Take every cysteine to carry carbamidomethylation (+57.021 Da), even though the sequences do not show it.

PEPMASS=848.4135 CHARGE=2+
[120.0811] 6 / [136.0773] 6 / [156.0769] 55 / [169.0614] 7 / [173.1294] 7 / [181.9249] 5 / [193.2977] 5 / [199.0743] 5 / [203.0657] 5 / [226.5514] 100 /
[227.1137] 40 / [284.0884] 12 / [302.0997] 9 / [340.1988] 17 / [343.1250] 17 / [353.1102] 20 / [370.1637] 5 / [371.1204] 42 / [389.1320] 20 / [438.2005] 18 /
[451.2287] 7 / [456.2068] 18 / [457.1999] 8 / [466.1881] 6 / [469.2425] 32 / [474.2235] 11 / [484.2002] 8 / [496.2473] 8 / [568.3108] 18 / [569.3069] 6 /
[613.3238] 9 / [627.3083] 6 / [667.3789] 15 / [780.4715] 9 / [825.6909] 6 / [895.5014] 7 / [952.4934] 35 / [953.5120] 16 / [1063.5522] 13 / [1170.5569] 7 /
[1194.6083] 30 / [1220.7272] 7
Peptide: EGDSINQGDLVVEIAH (99%)
Formula: C71H114N20O28 | Calculated monoisotopic mass: 1694.8111 Da | Error: +0.8 ppm | Intensity explained: 51% | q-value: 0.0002 | Protein: Pyruvate carboxylase (FOMPIDRAFT_1023509, S8FHS0) | Location: 1185-1200 | Neutral mass: 1694.812 Da
Annotation:
[120.0811] 6 (?) / [136.0773] 6 (?) / [156.0769] 55 (y1) / [169.0614] 7 (b2-H2O) / [173.1294] 7 (?) / [181.9249] 5 (?) / [193.2977] 5 (?) / [199.0743] 5 (?) / [203.0657] 5 (int DS) / [226.5514] 100 (?) /
[227.1137] 40 (y2) / [284.0884] 12 (b3-H2O) / [302.0997] 9 (b3) / [340.1988] 17 (y3) / [343.1250] 17 (?) / [353.1102] 20 (?) / [370.1637] 5 (?) / [371.1204] 42 (b4-H2O) / [389.1320] 20 (b4) / [438.2005] 18 (?) /
[451.2287] 7 (y4-H2O) / [456.2068] 18 (?) / [457.1999] 8 (?) / [466.1881] 6 (?) / [469.2425] 32 (y4) / [474.2235] 11 (?) / [484.2002] 8 (b5-H2O) / [496.2473] 8 (?) / [568.3108] 18 (y5) / [569.3069] 6 (?) /
[613.3238] 9 (?) / [627.3083] 6 (?) / [667.3789] 15 (y6) / [780.4715] 9 (y7) / [825.6909] 6 (?) / [895.5014] 7 (y8) / [952.4934] 35 (?) / [953.5120] 16 (?) / [1063.5522] 13 (y10-NH3) / [1170.5569] 7 (?) /
[1194.6083] 30 (y11) / [1220.7272] 7 (?)

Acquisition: Sampled organism(s): Fomitopsis pinicola. Proteins run briefly into SDS-PAGE, excised as a single band, trypsin digested; peptides analysed by LC-MS/MS on an Orbitrap (Q-Exactive HF / Exploris 480). Digestion was done with trypsin. For these measurements the instrument was Orbitrap Exploris 480.